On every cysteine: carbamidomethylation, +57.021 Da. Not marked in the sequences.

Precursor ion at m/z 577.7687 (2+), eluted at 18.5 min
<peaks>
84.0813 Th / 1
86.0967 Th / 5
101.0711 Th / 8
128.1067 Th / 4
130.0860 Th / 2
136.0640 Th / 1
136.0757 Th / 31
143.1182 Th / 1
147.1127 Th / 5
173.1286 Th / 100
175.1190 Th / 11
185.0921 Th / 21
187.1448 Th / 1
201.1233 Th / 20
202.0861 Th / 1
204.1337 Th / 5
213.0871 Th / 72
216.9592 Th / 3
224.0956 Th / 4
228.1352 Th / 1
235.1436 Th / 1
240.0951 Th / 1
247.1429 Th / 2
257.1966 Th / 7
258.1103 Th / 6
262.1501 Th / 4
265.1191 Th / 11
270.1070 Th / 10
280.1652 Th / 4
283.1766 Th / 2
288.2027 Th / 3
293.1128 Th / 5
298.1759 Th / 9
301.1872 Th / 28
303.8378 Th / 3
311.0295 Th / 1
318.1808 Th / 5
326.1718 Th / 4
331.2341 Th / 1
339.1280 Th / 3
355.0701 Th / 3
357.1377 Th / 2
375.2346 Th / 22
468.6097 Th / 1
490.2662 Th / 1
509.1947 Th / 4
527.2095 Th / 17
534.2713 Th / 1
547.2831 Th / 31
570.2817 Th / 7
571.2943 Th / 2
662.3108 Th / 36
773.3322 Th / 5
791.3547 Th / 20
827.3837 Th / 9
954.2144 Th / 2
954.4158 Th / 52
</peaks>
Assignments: L/I immonium (86.10), Y immonium (136.08), a_2 (173.13), y_1 (175.12), b_2 (201.12), int(YE-CO) (265.12), y_2 (288.20), int(YE) (293.11), y_3 (375.23), y_4 (490.27), y_5 (547.28), y_6 (662.31), y_7 (791.35), y_8 (954.42)
Candidates:
#1 TVYEDGDSIR (0.99)
Chemical formula: C48H75N13O20
Calculated mass: 1153.5251 Da
Precursor error: -2.0 ppm
Share of listed intensity explained: 56%
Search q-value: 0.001
Specificity: one end was not made by the enzyme

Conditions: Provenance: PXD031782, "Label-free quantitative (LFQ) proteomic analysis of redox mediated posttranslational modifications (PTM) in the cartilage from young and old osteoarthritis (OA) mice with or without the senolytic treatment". Species of origin: Mus musculus. Peptides were produced with trypsin as the protease. The mass spectrometer was Q Exactive HF.